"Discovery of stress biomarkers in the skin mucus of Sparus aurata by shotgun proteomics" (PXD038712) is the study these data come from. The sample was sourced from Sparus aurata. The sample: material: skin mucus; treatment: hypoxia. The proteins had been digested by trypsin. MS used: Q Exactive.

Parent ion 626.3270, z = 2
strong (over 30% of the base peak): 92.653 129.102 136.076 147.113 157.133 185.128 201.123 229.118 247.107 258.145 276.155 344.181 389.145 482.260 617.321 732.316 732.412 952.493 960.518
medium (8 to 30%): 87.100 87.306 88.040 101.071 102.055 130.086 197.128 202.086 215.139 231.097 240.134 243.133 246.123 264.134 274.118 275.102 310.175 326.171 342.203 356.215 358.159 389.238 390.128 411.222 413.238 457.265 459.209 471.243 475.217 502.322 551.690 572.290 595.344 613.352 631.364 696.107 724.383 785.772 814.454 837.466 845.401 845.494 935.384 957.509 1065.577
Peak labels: 147.113: y1 +K | 276.155: y2 +E | 389.238: y3 +L | 502.322: y4 +L | 631.364: y5 +E | 732.412: y6 +T | 845.494: y7 +I | 960.518: y8 +D | 129.102: y1-H2O | 130.086: y1-NH3 | 258.145: y2-H2O | 613.352: y5-H2O | 274.118: b2-H2O | 275.102: b2-NH3 | 389.145: b3-H2O | 390.128: b3-NH3 | 732.316: b6-H2O | 845.401: b7-H2O | 101.071: a1 | 264.134: a2 | 617.321: precursor-H2O++ | 326.171: internal ITE-H2O | 344.181: internal ITE | 356.215: internal ELL | 457.265: internal ITEL | 459.209: internal DITE | 88.040: imm D | 102.055: imm E | 136.076: imm Y
Peptide: QYDITELLEK, 0.99
Calculated monoisotopic mass: 1250.6394 Da
Share of listed intensity explained: 47%
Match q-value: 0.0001
Taxon: Sparus aurata
Observed mass: 1250.639 Da
Residues the ladder does not order: Q1-Y2
Probably mixed in: LALDIEIATYK, charge 2, m/z 625.36; its peaks: 185.128: b2 | 310.175: y2 | 411.222: y3 | 413.238: b4 | 482.260: y4 | 595.344: y5 | 724.383: y6 | 837.466: y7 | 952.493: y8 | 1065.577: y9